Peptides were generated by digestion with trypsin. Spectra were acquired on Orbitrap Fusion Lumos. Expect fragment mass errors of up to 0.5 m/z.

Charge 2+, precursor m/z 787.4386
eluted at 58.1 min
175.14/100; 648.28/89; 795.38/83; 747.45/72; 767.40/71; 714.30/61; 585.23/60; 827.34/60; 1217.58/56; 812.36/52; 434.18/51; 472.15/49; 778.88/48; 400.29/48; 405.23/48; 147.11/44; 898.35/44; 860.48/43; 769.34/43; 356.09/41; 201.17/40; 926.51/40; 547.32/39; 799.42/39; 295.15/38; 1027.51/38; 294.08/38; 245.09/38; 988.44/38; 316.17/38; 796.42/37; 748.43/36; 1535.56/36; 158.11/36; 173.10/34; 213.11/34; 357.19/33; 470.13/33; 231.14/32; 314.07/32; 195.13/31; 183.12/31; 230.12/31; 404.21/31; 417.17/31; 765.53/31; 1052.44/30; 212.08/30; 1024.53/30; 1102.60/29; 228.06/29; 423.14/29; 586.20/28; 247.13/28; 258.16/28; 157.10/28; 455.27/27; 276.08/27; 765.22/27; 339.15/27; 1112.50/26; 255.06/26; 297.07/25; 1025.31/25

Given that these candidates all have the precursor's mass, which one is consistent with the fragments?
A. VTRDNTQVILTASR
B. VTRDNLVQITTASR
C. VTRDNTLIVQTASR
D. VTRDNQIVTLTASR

Chosen: D (VTRDNQIVTLTASR).

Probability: 99%
Fragment assignments:
* 175.14 = y1
* 648.28 = y6
* 747.45 = y7
* 714.30 = b6
* 827.34 = b7
* 1217.58 = y11
* 434.18 = y4
* 472.15 = b4
* 860.48 = y8
* 201.17 = b2
* 926.51 = b8
* 547.32 = y5
* 1027.51 = b9
* 988.44 = y9
* 748.43 = y7 13C
* 173.10 = a2
* 183.12 = b2-H2O
* 1102.60 = y10
* 157.10 = y1-H2O
* 455.27 = b4-NH3
* 339.15 = b3-H2O